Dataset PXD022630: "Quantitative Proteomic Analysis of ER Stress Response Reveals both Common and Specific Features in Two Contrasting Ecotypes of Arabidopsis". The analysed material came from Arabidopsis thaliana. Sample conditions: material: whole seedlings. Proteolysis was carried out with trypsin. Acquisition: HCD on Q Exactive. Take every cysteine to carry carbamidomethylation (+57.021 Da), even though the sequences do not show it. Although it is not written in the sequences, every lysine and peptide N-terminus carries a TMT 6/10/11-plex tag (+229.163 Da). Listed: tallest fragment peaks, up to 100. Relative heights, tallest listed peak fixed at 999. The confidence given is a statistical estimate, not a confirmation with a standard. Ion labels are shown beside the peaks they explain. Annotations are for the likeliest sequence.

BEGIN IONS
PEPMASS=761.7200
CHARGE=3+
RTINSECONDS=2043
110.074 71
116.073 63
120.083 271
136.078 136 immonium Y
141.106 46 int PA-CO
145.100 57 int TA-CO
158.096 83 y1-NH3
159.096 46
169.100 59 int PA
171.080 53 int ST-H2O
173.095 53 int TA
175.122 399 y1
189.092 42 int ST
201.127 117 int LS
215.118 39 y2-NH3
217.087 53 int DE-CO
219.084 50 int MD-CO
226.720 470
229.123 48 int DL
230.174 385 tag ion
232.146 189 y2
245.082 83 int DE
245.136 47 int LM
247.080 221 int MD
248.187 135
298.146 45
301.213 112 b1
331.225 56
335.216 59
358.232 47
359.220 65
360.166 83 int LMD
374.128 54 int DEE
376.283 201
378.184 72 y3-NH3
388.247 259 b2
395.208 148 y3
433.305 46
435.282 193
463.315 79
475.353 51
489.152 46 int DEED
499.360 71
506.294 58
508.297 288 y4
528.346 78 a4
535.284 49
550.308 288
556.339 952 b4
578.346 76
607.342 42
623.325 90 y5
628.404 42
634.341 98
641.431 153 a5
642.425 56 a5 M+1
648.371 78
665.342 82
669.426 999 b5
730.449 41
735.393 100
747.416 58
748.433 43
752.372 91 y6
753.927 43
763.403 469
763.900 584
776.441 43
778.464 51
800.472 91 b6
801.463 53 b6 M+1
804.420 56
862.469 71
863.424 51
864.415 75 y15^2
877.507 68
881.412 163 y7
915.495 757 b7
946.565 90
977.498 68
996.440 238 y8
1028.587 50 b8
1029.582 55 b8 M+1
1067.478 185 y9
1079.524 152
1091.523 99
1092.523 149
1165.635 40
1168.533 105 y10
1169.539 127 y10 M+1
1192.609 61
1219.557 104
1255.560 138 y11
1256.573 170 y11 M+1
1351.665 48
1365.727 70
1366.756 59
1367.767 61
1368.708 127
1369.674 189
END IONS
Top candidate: ASPALMDLSTADEEDLYGR, probability 99%
Theoretical neutral mass: 2282.0939 Da; Precursor mass error: +19.4 ppm; Intensity explained: 58%; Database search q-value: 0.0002; Observed mass: 2282.138 Da; Residues whose order the peaks leave open: P3-A4